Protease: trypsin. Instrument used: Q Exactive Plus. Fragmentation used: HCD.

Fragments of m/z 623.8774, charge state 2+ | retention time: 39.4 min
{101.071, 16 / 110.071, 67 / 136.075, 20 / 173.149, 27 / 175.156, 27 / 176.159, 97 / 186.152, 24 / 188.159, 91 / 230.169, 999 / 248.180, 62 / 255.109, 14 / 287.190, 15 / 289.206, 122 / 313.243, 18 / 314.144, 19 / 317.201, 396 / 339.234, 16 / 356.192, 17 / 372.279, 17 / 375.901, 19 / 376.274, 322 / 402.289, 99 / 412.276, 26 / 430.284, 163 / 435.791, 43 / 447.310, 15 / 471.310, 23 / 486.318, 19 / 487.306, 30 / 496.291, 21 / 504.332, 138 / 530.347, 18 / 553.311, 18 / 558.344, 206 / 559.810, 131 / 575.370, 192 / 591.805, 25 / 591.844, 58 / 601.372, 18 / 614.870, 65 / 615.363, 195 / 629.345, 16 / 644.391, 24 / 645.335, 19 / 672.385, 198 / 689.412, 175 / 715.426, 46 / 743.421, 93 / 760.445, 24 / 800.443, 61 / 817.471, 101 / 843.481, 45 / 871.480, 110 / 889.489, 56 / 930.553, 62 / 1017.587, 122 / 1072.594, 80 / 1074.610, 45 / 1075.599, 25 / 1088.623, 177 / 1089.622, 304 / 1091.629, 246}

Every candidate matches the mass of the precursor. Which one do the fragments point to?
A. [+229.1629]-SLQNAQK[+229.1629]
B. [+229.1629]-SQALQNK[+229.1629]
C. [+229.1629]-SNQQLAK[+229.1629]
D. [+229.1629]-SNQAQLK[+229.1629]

Candidate A.

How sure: confident
Annotated peaks: 230.169 -> intact tag, 317.201 -> b1, 376.274 -> y1, 558.344 -> b3, 672.385 -> b4, 615.363 -> p-NH3(2+), 575.370 -> y3, 689.412 -> y4, 430.284 -> b2, 504.332 -> y2, 289.206 -> a1, 871.480 -> b6, 817.471 -> y5, 402.289 -> a2, 743.421 -> b5, 614.870 -> p-H2O(2+), 930.553 -> y6, 800.443 -> y5-NH3, 715.426 -> a5, 843.481 -> a6, 487.306 -> y2-NH3, 412.276 -> b2-H2O, 644.391 -> a4, 486.318 -> y2-H2O, 314.144 -> internal-QNA, 530.347 -> a3, 356.192 -> internal-LQN, 101.071 -> immonium Q